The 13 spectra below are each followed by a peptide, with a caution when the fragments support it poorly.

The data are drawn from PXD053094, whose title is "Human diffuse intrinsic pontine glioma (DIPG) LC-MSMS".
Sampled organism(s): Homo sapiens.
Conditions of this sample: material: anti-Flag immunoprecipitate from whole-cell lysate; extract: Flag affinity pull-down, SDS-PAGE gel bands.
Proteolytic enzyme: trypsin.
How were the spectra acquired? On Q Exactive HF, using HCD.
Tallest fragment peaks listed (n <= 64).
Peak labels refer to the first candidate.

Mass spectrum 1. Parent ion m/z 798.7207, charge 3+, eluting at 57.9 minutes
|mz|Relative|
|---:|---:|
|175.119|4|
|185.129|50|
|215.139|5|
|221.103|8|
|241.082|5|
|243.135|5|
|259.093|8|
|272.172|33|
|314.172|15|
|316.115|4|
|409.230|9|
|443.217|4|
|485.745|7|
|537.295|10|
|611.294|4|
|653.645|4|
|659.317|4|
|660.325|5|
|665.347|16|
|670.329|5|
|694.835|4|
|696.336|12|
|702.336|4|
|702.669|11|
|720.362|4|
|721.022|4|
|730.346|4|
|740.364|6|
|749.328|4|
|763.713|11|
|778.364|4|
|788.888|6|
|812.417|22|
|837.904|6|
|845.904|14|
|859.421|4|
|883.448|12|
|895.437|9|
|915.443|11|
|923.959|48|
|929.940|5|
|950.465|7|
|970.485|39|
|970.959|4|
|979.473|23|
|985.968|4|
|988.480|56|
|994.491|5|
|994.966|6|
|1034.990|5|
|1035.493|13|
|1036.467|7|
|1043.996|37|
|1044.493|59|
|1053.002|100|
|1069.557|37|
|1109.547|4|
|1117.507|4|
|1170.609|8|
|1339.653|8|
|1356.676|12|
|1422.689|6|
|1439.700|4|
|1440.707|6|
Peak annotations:
y1: 175.119
y2: 272.172
y3: 409.230
y4: 537.295
y5: 665.347
y6: 812.417
y7: 883.448
y8: 970.485
y8++: 485.745
y9: 1069.557
y10: 1170.609
y11: 1356.676
b2: 185.129
b3: 314.172
b4: 443.217
y11-NH3: 1339.653
y11-NH3++: 670.329
b18-H2O++: 1053.002
int IE-CO: 215.139
int EE-H2O: 241.082
int IE: 243.135
int EE: 259.093
int EEG: 316.115
Interpretation: AIEEGVNH(cam)MWTVSAFQQHPR
Conf.: 45%
Other possibilities: AIEEGVNHM(cam)WTVSAFQQHPR (prob. 25%)
The fragments leave the site open.

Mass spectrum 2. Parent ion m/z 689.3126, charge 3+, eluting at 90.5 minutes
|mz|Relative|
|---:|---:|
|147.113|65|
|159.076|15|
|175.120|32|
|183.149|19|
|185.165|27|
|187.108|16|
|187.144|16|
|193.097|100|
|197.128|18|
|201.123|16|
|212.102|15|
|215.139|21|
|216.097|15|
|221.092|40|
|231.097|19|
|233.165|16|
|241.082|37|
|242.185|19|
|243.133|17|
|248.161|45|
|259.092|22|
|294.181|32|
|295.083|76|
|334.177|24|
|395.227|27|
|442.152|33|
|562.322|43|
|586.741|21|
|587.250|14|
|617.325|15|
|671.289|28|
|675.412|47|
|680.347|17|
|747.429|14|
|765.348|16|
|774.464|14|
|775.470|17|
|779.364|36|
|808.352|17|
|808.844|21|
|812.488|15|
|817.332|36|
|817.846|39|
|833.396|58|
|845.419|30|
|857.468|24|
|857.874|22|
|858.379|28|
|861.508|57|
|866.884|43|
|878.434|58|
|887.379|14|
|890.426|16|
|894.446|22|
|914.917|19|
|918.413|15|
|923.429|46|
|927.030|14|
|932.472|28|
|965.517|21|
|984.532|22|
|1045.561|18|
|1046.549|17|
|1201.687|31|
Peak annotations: nothing assigned
Interpretation: unidentified

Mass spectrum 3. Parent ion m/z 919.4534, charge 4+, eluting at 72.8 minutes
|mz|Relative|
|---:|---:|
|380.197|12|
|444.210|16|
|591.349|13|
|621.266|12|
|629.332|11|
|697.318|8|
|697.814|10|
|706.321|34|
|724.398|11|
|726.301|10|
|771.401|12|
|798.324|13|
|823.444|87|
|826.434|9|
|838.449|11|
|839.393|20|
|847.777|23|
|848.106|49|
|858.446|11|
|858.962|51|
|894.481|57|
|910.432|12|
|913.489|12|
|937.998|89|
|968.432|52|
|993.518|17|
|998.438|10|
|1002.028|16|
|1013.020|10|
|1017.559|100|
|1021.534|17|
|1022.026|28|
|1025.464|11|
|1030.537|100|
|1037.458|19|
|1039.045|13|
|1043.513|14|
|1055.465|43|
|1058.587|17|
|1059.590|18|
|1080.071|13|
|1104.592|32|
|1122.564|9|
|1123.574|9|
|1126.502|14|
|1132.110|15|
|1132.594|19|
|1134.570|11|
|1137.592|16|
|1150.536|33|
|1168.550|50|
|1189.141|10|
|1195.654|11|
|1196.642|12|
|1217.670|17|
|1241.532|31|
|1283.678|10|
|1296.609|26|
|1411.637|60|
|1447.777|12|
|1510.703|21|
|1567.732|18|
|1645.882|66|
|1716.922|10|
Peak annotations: nothing assigned
Interpretation: unidentified

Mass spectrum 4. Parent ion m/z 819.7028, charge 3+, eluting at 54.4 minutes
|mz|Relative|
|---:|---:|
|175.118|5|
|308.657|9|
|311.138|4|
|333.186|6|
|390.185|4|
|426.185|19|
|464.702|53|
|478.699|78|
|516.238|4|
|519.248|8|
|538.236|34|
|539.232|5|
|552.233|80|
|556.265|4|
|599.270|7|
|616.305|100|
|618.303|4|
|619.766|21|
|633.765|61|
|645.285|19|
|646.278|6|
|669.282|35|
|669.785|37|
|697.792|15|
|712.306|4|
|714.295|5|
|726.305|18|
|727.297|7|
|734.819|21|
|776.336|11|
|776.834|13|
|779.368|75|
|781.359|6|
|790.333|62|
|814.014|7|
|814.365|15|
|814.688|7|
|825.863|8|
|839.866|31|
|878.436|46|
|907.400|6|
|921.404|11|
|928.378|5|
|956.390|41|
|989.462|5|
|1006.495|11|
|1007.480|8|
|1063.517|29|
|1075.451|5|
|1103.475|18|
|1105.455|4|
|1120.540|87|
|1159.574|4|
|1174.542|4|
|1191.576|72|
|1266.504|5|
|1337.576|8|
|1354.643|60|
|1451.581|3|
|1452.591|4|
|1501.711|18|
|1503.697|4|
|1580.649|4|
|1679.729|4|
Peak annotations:
y1: 175.118
y3: 333.186
y5: 519.248
y6: 616.305
y6++: 308.657
y7: 779.368
y7++: 390.185
y8: 878.436
y9: 1006.495
y10: 1063.517
y11: 1120.540
y12: 1191.576
y13: 1354.643
y14: 1501.711
b4: 516.238
b5: 645.285
b7: 956.390
b7++: 478.699
b8++: 552.233
b9++: 633.765
b10++: 669.282
b11++: 697.792
b12++: 726.305
b13++: 790.333
b14++: 839.866
b15++: 921.404
y9-NH3: 989.462
y12-NH3: 1174.542
int FY: 311.138
b10++ 13C: 669.785
Interpretation: TREEEC(pam)HFYAGGQVYPGEASR
Conf.: 75%
Other possibilities: nothing close

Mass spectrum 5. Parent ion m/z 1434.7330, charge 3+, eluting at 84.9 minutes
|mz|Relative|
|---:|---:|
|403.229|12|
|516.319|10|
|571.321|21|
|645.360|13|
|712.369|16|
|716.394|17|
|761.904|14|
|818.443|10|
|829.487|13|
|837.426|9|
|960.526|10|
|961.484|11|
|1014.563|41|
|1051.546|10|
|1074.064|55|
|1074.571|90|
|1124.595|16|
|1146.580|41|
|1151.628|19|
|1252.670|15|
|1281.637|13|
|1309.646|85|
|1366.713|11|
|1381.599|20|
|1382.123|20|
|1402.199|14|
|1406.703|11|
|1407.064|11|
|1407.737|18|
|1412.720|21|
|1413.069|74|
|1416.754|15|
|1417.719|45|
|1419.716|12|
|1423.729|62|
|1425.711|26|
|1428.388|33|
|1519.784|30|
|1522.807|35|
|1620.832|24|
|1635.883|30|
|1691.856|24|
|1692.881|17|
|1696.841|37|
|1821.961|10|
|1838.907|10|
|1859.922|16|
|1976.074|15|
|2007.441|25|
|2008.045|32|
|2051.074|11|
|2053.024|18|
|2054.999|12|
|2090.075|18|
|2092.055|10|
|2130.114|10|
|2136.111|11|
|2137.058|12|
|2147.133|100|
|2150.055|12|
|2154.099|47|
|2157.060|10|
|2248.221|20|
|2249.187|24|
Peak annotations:
y3: 403.229
y4: 516.319
y5: 645.360
y6: 716.394
y7: 829.487
y9: 1014.563
y10: 1151.628
y11: 1252.670
y12: 1366.713
y13: 1423.729
y13++: 712.369
y14: 1522.807
y14++: 761.904
y15: 1635.883
y15++: 818.443
y17: 1821.961
y21: 2147.133
y21++: 1074.064
y22++: 1124.595
b8: 960.526
b10: 1146.580
b11: 1309.646
b12: 1406.703
b13: 1519.784
b14: 1620.832
b15: 1691.856
b16: 1838.907
b18: 2053.024
b19: 2154.099
y21-NH3: 2130.114
b15-H2O++: 837.426
b17-H2O++: 961.484
b19-CH4SO: 2090.075
b19-NH3: 2137.058
prec-NH3+++: 1428.388
y21++ 13C: 1074.571
Interpretation: RPVLETTYGEYPLTAM(ox)TLTPGGNSVIVGNTHGQLAEIDLR with an M+2 precursor
Conf.: 95%
Other possibilities: nothing close
Theoretical neutral mass: 4299.1845 Da

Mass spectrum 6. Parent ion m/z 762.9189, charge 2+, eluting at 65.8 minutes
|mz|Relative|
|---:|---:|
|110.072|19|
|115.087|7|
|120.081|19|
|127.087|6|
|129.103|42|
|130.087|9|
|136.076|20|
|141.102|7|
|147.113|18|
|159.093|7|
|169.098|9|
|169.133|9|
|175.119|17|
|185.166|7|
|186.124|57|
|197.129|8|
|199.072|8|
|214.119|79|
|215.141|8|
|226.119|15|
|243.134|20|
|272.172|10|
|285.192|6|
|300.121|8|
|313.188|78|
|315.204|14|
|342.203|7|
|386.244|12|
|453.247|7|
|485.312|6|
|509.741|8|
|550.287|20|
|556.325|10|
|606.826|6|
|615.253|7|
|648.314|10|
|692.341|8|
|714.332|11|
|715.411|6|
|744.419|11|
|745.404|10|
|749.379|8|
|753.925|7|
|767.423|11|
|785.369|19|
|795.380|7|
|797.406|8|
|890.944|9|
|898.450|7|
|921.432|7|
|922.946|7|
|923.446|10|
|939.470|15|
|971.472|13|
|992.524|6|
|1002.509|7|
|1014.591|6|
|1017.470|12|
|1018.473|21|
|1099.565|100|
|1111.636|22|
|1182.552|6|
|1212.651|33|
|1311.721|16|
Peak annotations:
y1: 147.113
y3: 315.204
y4: 386.244
y5: 485.312
y9: 1002.509
y10: 1099.565
y10++: 550.287
y11: 1212.651
y11++: 606.826
y12: 1311.721
b2: 214.119
b3: 313.188
y1-H2O: 129.103
y1-NH3: 130.087
a2: 186.124
a3: 285.192
int AP-CO: 141.102
int AP: 169.098
int PTE(cam)TEV: 714.332
Interpretation: NVVLPTE(cam)TEVAPAK
Conf.: 60%
Other possibilities: NVVLPTETE(cam)VAPAK (prob. 10%)
The fragments leave the site open.

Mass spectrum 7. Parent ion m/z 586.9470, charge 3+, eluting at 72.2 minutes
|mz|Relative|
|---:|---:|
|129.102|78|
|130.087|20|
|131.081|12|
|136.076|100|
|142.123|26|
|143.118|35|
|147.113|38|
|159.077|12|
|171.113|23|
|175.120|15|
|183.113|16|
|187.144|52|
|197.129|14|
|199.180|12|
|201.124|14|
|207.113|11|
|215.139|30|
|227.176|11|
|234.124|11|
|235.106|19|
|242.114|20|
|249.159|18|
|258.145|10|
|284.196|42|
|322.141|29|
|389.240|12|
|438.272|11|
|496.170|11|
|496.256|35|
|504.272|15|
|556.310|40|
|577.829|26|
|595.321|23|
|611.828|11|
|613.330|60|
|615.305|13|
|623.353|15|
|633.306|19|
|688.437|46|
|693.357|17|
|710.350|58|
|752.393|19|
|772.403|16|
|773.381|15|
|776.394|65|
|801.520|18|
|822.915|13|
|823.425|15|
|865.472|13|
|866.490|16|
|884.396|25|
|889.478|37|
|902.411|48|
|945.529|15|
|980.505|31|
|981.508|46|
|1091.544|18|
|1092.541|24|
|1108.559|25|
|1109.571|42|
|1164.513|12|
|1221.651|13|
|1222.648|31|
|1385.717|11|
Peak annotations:
y1: 147.113
y3: 389.240
y4: 504.272
y5: 633.306
y7: 773.381
y8: 902.411
y10: 1164.513
b4: 496.256
b5: 595.321
b6: 710.350
y1-H2O: 129.102
y1-NH3: 130.087
y2-H2O: 258.145
y5-H2O: 615.305
y8-H2O: 884.396
Imm-Y: 136.076
Interpretation: KFGYVDFES(-h2o)AEDLEK
Conf.: 70%
Other possibilities: KFGYVDFESAE(-h2o)DLEK (prob. 10%); KFGYVDFE(-h2o)SAEDLEK (prob. 10%)
The fragments leave the site open.

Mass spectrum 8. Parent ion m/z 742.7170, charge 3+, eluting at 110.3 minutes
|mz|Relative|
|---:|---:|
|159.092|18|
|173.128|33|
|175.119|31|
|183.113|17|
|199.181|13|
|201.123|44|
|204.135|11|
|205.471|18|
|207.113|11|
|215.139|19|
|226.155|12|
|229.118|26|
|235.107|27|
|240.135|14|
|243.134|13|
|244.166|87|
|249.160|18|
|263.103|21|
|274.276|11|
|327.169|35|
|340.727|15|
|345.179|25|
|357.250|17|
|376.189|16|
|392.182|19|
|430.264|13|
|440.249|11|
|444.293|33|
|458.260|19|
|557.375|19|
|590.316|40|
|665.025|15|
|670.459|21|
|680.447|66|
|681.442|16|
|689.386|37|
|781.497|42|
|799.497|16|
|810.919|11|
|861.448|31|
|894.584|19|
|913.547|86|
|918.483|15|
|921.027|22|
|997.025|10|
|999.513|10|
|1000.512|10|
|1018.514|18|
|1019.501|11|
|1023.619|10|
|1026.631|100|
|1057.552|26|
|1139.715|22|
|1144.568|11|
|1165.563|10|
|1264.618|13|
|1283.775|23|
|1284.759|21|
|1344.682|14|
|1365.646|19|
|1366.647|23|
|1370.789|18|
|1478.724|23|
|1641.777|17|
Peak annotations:
y2: 244.166
y3: 357.250
y9: 1144.568
y11: 1344.682
y13++: 810.919
y14++: 861.448
y16++: 999.513
b2: 229.118
b3: 392.182
b11: 1366.647
y2-H2O: 226.155
a2: 201.123
Interpretation: LDYITYLSIFDQLFDIPK and a sodium ion in place of a proton (+21.982 Da), position not fixed by the fragments
Conf.: 90%
Other possibilities: nothing close

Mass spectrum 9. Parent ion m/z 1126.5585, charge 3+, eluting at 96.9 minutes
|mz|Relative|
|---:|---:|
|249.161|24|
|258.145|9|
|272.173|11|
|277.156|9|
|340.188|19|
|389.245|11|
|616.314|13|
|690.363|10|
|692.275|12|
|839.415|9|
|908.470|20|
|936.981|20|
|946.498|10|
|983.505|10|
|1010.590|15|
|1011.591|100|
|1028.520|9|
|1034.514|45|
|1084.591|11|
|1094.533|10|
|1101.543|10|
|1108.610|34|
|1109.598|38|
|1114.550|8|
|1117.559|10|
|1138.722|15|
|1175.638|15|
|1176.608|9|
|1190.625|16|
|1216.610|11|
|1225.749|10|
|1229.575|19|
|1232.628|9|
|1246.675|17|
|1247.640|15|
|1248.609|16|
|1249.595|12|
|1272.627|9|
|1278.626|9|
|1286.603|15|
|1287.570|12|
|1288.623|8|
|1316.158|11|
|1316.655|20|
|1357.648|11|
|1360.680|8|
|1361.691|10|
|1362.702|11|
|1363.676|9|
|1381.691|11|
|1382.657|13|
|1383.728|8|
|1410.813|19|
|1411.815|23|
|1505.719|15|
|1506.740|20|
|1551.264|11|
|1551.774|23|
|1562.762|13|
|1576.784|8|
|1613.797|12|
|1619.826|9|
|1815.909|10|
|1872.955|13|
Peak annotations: nothing assigned
Interpretation: unknown

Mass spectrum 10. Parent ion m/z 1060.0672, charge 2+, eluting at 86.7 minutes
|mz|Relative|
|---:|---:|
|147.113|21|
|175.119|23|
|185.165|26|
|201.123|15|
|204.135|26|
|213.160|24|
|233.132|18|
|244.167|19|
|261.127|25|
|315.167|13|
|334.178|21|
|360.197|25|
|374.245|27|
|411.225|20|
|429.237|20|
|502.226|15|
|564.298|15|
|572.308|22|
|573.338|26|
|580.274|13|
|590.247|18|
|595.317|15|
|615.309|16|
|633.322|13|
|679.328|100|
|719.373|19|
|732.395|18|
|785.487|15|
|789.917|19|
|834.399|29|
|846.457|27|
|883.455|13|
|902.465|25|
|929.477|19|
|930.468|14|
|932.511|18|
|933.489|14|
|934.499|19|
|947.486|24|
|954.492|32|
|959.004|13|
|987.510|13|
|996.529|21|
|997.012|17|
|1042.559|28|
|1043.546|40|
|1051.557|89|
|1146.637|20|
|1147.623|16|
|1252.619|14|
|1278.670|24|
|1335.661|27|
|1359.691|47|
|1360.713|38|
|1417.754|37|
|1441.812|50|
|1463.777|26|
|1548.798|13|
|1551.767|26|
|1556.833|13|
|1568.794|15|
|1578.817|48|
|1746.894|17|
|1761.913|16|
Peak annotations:
y1: 147.113
y2: 204.135
y4: 374.245
y6: 573.338
y8: 785.487
y10: 1051.557
y12: 1278.670
y14: 1463.777
y14++: 732.395
b2: 213.160
b4: 429.237
b4-H2O: 411.225
a2: 185.165
Interpretation: VISELNGKNIEDVIAQGIGK + a sodium ion in place of a proton (+21.982 Da) (site open)
Conf.: 90%
Other possibilities: nothing close

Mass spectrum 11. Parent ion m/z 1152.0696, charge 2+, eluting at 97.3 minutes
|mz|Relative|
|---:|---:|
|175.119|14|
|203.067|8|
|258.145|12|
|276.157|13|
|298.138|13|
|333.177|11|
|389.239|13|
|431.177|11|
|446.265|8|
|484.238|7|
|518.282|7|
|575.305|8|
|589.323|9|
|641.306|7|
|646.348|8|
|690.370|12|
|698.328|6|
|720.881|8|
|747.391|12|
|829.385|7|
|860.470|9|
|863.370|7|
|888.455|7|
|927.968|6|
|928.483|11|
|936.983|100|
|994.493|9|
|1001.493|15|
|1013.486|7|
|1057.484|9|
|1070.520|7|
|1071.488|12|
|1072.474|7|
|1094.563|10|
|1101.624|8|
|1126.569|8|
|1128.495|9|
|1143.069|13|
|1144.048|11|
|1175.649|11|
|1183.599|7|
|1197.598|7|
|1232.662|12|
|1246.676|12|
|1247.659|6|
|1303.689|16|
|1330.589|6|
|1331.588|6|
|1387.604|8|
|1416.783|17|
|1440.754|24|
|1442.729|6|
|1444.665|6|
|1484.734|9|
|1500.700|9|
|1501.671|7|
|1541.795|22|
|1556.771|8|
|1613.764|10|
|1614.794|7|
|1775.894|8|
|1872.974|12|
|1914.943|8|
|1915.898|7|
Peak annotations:
y2: 276.157
y3: 389.239
y4: 575.305
y5: 646.348
y6: 747.391
y7: 860.470
y9: 1101.624
y10: 1232.662
y11: 1303.689
y12: 1440.754
y12++: 720.881
y13: 1541.795
y15: 1775.894
y15++: 888.455
y16: 1872.974
y16++: 936.983
y17++: 994.493
y19++: 1094.563
b2: 203.067
b4: 431.177
b8: 863.370
b10: 1071.488
b12: 1330.589
b14: 1556.771
b15++: 829.385
y2-H2O: 258.145
y16-H2O++: 927.968
y16-NH3++: 928.483
b3-H2O: 298.138
b19-NH3++: 1070.520
prec-H2O++: 1143.069
int PSFTHA: 641.306
b12 13C: 1331.588
Interpretation: DSLDPSFTHAMQLLTAE(cam)IEK
Conf.: 30%
Other possibilities: DSLDPSFTH(cam)AMQLLTAEIEK (prob. 15%); DSLDPSFTHAM(cam)QLLTAEIEK (prob. 5%)
The fragments leave the site open.

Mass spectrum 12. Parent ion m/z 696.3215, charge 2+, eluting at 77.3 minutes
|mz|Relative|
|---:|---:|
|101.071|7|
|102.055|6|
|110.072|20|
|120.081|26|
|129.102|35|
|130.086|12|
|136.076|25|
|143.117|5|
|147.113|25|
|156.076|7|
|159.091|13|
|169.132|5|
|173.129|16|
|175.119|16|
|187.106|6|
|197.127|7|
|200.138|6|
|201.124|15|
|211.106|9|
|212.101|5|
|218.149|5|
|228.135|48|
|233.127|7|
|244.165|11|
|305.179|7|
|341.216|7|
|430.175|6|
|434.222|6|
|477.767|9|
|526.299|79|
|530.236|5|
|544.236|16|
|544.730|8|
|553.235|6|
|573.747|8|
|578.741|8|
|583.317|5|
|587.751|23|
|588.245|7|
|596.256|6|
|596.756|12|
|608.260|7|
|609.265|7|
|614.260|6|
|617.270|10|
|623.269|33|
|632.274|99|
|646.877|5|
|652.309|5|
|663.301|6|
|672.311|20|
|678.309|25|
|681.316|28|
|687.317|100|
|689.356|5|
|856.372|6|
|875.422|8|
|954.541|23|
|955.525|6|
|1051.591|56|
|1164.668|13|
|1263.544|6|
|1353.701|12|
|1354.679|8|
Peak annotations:
y1: 147.113
y2: 218.149
y3: 305.179
y4: 434.222
y11++: 596.256
b2: 201.124
y1-H2O: 129.102
y1-NH3: 130.086
y2-H2O: 200.138
y11-NH3++: 587.751
a2: 173.129
prec-H2O++: 687.317
Imm-E: 102.055
Imm-F: 120.081
Interpretation: SLFSSIGEVESAK + a calcium ion in place of two protons (+37.947 Da) (site open)
Conf.: 40%
Other possibilities: nothing close

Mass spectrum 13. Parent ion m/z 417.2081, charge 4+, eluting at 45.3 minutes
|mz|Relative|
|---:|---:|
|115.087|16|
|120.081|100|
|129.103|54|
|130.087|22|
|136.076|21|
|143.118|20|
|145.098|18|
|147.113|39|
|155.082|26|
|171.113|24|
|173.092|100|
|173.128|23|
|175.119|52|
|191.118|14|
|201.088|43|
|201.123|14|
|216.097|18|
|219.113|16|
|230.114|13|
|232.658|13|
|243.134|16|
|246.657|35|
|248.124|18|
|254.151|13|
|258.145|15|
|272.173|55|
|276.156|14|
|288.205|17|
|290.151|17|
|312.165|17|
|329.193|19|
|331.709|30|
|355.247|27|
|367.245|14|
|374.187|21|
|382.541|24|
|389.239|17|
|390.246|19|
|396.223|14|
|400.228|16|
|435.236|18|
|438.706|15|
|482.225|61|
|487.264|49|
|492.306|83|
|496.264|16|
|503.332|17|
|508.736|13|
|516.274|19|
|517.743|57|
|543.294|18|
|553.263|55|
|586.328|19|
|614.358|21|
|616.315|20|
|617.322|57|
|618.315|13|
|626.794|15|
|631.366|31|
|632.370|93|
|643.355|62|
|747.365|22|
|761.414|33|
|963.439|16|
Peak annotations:
y1: 175.119
y2: 272.173
y4: 496.264
y6: 747.365
y6++: 374.187
y7++: 438.706
y8: 963.439
y8++: 482.225
y9++: 517.743
y10++: 553.263
y11++: 626.794
b2: 173.092
y9-H2O++: 508.736
b2-H2O: 155.082
b3-H2O: 254.151
b5-H2O: 396.223
b6-H2O: 543.294
a2: 145.098
int AAS: 230.114
int AAF: 290.151
Imm-F: 120.081
Interpretation: ATVAAFAASEGH(cam)SHPR
Conf.: 70%
Other possibilities: nothing close